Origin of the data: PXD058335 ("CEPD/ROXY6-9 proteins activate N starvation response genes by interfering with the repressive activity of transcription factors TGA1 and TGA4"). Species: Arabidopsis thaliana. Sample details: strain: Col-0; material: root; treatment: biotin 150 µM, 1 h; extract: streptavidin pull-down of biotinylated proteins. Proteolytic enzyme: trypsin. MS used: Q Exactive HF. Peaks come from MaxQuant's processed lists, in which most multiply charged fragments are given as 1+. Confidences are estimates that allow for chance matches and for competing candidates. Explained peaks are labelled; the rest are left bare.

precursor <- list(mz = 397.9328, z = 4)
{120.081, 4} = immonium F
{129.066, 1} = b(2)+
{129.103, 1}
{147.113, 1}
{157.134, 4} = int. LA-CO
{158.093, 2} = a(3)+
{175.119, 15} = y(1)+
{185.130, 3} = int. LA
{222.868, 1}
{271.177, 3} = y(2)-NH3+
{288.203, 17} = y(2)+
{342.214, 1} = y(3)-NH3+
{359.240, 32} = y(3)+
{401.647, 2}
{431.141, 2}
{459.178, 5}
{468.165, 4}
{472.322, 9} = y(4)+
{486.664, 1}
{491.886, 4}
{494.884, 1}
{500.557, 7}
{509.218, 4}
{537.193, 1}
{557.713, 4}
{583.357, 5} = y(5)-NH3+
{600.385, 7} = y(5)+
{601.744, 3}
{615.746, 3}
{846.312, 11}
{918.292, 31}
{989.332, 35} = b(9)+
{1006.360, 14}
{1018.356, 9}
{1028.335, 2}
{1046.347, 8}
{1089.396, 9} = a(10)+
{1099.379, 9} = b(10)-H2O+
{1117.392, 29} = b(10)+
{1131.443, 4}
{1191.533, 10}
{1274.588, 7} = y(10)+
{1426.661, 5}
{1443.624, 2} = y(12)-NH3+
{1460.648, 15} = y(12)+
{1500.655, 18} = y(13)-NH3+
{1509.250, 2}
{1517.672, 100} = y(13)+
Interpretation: AGGEC[+57.0215]LTFDQLALR with a calcium ion in place of two protons (+37.947 Da); the site is not settled [probable]
Observed mass: 1587.702 Da